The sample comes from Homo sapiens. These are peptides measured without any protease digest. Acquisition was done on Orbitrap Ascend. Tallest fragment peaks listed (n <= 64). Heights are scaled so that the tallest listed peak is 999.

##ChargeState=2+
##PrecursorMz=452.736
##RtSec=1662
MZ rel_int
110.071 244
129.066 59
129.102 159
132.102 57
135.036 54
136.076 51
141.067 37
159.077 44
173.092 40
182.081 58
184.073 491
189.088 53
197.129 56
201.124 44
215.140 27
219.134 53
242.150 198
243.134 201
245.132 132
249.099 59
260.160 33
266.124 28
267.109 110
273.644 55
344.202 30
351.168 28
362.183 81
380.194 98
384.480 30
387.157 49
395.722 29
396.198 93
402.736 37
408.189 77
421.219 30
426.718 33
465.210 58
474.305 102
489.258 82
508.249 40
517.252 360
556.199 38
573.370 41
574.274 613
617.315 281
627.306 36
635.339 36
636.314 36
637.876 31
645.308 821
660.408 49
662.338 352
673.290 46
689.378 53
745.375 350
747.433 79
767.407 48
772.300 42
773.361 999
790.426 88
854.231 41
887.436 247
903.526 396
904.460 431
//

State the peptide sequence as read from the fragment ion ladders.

The precursor at m/z 452.736 with charge 2+ has a neutral mass of 903.457 Da.

y series, C-terminal end first, starting from the mass of water plus a proton (19.018):
y1 132.102: +113.084 = L/I
y2 260.160: +128.058 = Q
y? 767.407: +507.247 = unidentified residues
Delta (MH+ - last y): 137.06 = H

b ladder, starting at 1.007 for a proton, read from the N-terminus:
b2 267.109: +266.102 = a gap that fits E + H (order open)
b3 380.194: +113.085 = L/I
b4 517.252: +137.058 = H
b5 574.274: +57.022 = G
b6 645.308: +71.034 = A
End of the b ladder to MH+ - H2O: 241.15 = a gap that fits L/I + Q (order open)

The complement of y 767.407 lies 129.04 from b 267.109: E

The peptide in the match is HELHGAQL, at 903.456 Da by calculation. The steps do not tell L from I, so the letters chosen there are not shown by the ladders.

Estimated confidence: high
Annotation: 645.308 = b6; 574.274 = b5; 904.460 = parent; 517.252 = b4; 617.315 = a6; 110.071 = imm. H; 243.134 = y2-17; 242.150 = y2-18; 267.109 = b2; 380.194 = b3; 489.258 = a4; 362.183 = b3-18; 129.066 = int(GA); 249.099 = b2-18; 132.102 = y1; 767.407 = y7; 508.249 = y5-17; 627.306 = b6-18; 260.160 = y2; 266.124 = int(HGA)